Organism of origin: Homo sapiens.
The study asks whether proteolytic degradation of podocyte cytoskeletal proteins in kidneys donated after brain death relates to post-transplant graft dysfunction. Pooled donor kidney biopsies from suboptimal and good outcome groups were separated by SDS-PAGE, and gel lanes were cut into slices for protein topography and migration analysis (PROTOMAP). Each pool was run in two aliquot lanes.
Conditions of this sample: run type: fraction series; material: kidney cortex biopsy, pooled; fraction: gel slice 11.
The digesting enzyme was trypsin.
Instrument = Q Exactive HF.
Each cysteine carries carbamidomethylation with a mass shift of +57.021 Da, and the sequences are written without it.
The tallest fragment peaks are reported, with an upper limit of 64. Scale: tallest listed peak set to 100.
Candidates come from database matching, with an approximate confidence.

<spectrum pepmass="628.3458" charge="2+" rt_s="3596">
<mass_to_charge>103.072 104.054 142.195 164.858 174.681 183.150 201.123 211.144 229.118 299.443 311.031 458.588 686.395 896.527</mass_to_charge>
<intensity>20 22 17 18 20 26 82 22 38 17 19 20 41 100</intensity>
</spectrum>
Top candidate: DLMPLLQGNVR
Certainty: 90%
Monoisotopic mass: 1254.6754 Da; Mass error: +1.3 ppm; Explained intensity: 71%; Cleavages seen: 3 of 10; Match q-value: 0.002; Species: Homo sapiens; Stretches of unproven order: D1-L2, P4-L5, L6-R11
Assignments: y8 (896.53), a2 (201.12), y6 (686.40), b2 (229.12), int PL-CO (183.15), int PL (211.14), Imm-M (104.05)